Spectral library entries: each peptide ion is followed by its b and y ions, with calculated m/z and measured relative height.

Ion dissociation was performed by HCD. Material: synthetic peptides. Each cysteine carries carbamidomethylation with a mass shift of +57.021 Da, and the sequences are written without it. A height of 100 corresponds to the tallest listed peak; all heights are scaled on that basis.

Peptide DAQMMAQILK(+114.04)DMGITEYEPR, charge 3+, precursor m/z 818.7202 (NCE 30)
187.0713 = 25 (b2)
272.1717 = 45 (y2)
315.1299 = 62 (b3)
401.2143 = 13 (y3)
446.1704 = 32 (b4)
564.2776 = 34 (y4)
577.2109 = 16 (b5)
648.2480 = 10 (b6)
693.3203 = 29 (y5)
726.8430 = 24 (y11²⁺)
776.3066 = 11 (b7)
783.3851 = 18 (y12²⁺)
794.3679 = 100 (y6)
839.9271 = 11 (y13²⁺)
889.3906 = 21 (b8)
903.9564 = 11 (y14²⁺)
907.4520 = 25 (y7)
939.4749 = 24 (y15²⁺)
964.4734 = 84 (y8)
1002.4747 = 12 (b9)
1004.9952 = 17 (y16²⁺)
1070.5154 = 16 (y17²⁺)
1095.5139 = 24 (y9)
1210.5409 = 41 (y10)
1452.6787 = 18 (y11)
1565.7628 = 6 (y12)

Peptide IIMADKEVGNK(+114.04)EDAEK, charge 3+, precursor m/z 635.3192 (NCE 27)
147.1128 = 2 (y1)
227.1754 = 15 (b2)
276.1554 = 1 (y2)
347.1925 = 3 (y3)
358.2159 = 1 (b3)
462.2195 = 2 (y4)
502.7358 = 1 (y8²⁺)
591.2620 = 2 (y5)
680.8388 = 3 (y11²⁺)
738.3522 = 6 (y12²⁺)
773.8708 = 19 (y13²⁺)
833.4000 = 1 (y6)
839.3911 = 100 (y14²⁺)
895.9331 = 16 (y15²⁺)
947.4429 = 1 (y7)
1004.4644 = 7 (y8)
1103.5327 = 4 (y9)
1232.5753 = 3 (y10)

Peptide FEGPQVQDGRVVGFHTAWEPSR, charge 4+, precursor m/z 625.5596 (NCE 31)
175.1190 = 8 (y1)
277.1183 = 44 (b2)
334.1397 = 8 (b3)
359.2037 = 30 (y3)
488.2463 = 13 (y4)
492.2383 = 15 (y8²⁺)
533.6111 = 16 (y14³⁺)
594.2833 = 3 (y10²⁺)
609.3042 = 7 (b17³⁺)
614.6396 = 13 (y16³⁺)
647.6624 = 18 (y17³⁺)
674.3256 = 36 (y5)
685.3466 = 11 (b13²⁺)
690.3486 = 15 (y18³⁺)
722.6995 = 22 (y19³⁺)
741.7067 = 100 (y20³⁺)
745.3628 = 38 (y6)
784.7208 = 13 (y21³⁺)
799.9130 = 20 (y14²⁺)
846.4105 = 45 (y7)
857.4265 = 18 (y15²⁺)
913.4526 = 13 (b17²⁺)
921.4557 = 35 (y16²⁺)
970.9899 = 30 (y17²⁺)
983.4694 = 3 (y8)
1035.0192 = 10 (y18²⁺)
1187.5592 = 3 (y10)

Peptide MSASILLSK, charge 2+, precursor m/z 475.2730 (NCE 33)
147.1128 = 21 (y1)
219.0798 = 23 (b2)
234.1448 = 36 (y2)
290.1169 = 4 (b3)
347.2289 = 36 (y3)
460.3130 = 35 (y4)
573.3970 = 11 (y5)
660.4291 = 40 (y6)
731.4662 = 63 (y7)
818.4982 = 100 (y8)

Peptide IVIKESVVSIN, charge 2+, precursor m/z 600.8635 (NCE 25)
133.0608 = 69 (y1)
213.1598 = 34 (b2)
246.1448 = 33 (y2)
326.2438 = 5 (b3)
333.1768 = 24 (y3)
432.2453 = 10 (y4)
434.7787 = 8 (b8²⁺)
454.3388 = 1 (b4)
478.2948 = 35 (b9²⁺)
494.7873 = 2 (y9²⁺)
531.3137 = 2 (y5)
534.8368 = 2 (b10²⁺)
544.3215 = 2 (y10²⁺)
583.3813 = 6 (b5)
670.4134 = 9 (b6)
769.4818 = 32 (b7)
868.5502 = 76 (b8)
875.4833 = 9 (y8)
955.5823 = 100 (b9)
988.5673 = 35 (y9)
1068.6664 = 29 (b10)
1087.6357 = 3 (y10)